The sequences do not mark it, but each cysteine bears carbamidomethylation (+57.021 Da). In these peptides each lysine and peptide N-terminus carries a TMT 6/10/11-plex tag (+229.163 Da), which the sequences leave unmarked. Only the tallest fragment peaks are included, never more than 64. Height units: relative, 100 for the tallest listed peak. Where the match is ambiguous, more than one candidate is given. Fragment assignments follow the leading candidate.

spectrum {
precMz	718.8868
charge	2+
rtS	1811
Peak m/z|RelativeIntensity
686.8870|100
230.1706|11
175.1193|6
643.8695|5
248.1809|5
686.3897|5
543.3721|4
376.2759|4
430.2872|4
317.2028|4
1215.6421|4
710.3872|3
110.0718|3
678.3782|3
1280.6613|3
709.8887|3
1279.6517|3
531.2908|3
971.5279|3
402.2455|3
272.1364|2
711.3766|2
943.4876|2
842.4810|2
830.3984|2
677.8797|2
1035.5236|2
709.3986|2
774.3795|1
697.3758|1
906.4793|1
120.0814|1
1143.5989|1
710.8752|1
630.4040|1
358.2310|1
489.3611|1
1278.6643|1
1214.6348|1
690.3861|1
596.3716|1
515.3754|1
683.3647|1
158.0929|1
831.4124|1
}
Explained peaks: y1 +R = 175.1193; y3 +IN = 402.2455; y4 +E = 531.2908; b1 +S = 317.2028; b2 +L = 430.2872; b3 +I = 543.3721; b4 +S = 630.4040; b6 +M(ox)E = 906.4793; b7 +E = 1035.5236; y1-NH3 = 158.0929; y2-NH3 = 272.1364; y7-CH4SO = 830.3984; y8-CH4SO = 943.4876; b6-CH4SO = 842.4810; b7-CH4SO = 971.5279; a3 = 515.3754; parent-CH4SO²⁺ = 686.8870; cleaved tag = 230.1706
Top hit: SLISM(ox)EEINR
Estimated probability: 0.99
Formula: C57[13C]4H106N15[15N]O21S | Theoretical neutral mass: 1435.7544 Da | Error: +3.3 ppm | Bond coverage: 7 of 9 | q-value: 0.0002 | From protein: Translin-associated protein X (Tsnax, Q9JHB5) | Protein's organism: Rattus norvegicus | Precursor neutral mass: 1435.759 Da | Residues whose order the peaks leave open: M5-E6, I8-N9

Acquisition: Sample from Rattus norvegicus. Sample conditions: material: adenohypophysis; multiplexed conditions: negative control and GnRH (gonadorelin) treated. The proteins were cleaved with trypsin. The measurements used Q Exactive HF as the mass spectrometer and HCD for fragmentation.